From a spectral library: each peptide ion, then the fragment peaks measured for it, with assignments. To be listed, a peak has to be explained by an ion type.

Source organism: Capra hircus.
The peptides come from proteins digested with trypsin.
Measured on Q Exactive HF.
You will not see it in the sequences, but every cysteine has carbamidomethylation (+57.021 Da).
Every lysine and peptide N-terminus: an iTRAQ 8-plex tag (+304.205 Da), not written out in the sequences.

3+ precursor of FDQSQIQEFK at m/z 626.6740
101.071: 97 (Q immonium), 102.055: 42 (E immonium), 305.209: 53 (intact tag), 419.243: 13 (y4-H2O²⁺)
424.283: 13 (a1), 451.315: 94 (y1), 567.304: 100 (b2), 598.384: 50 (y2)
667.369: 12 (a3), 695.362: 47 (b3), 709.408: 8 (y3-H2O), 727.429: 22 (y3)
754.395: 11 (a4), 764.383: 23 (b4-H2O), 782.397: 29 (b4), 838.446: 10 (y4-NH3)
855.487: 9 (y4), 892.445: 15 (b5-H2O), 910.451: 45 (b5)
Assignment confidence: confident, 99%

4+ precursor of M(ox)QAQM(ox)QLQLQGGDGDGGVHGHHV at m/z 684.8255
101.071: 49 (Q immonium), 110.071: 100 (H immonium), 230.077: 8 (GGD internal), 255.144: 43 (y2)
293.648: 7 (y5²⁺), 392.203: 13 (y3), 449.221: 10 (y4), 452.246: 32 (b1)
580.305: 20 (b2), 586.285: 13 (y5), 651.342: 25 (b3), 715.399: 20 (b4-CH4SO)
779.397: 38 (b4), 799.389: 12 (y8), 926.453: 11 (b5), 971.441: 9 (y10)
990.493: 13 (b6-CH4SO), 1054.505: 9 (b6)
Assignment confidence: confident, 99%

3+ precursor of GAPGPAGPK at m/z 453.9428
127.087: 19 (PG-CO internal), 155.081: 17 (PG internal), 169.097: 10 (AP internal), 226.119: 6 (APG internal)
274.687: 33 (y2²⁺), 303.198: 3 (y3²⁺), 362.229: 40 (b1), 380.193: 2 (PGPAG internal)
405.271: 27 (a2), 433.267: 71 (b2), 451.314: 39 (y1), 530.323: 5 (b3)
548.366: 24 (y2), 559.344: 4 (a4), 587.341: 100 (b4), 605.389: 14 (y3)
676.424: 8 (y4), 727.432: 5 (a6), 755.428: 2 (b6), 773.484: 2 (y5)
812.451: 2 (b7)
Assignment confidence: confident, 99%